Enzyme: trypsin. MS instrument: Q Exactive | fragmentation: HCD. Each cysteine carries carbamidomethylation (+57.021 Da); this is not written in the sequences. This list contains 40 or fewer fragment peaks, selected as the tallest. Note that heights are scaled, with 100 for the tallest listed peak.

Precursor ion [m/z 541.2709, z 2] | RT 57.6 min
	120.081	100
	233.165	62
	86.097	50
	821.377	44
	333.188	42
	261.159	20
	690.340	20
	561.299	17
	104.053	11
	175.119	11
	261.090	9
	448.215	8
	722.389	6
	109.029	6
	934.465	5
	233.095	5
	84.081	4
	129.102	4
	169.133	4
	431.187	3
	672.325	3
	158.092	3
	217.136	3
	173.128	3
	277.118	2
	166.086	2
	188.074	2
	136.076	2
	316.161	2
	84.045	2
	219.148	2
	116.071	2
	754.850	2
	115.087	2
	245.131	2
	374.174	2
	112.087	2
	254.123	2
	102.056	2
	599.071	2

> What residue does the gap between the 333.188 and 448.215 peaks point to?
The distance between the peaks is 115.027, which fits the residue mass of aspartate (D), 115.027.

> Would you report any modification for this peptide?
No.

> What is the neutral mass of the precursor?
1080.527 Da, obtained as 2 × (m/z − 1.00728).

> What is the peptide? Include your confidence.
FLMELDGTR (confidence 0.99)

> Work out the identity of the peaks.
84.045 imm. E-H2O
86.097 imm. L/I
102.056 imm. E
104.053 imm. M
112.087 imm. R-NH3
120.081 imm. F
158.092 y1-NH3
175.119 y1
217.136 internal-LM-CO
233.095 internal-ME-CO
233.165 a2
245.131 internal-LM
261.090 internal-ME
261.159 b2
316.161 y3-NH3
333.188 y3
374.174 internal-LME
431.187 y4-NH3
448.215 y4
561.299 y5
672.325 y6-H2O
690.340 y6
821.377 y7
934.465 y8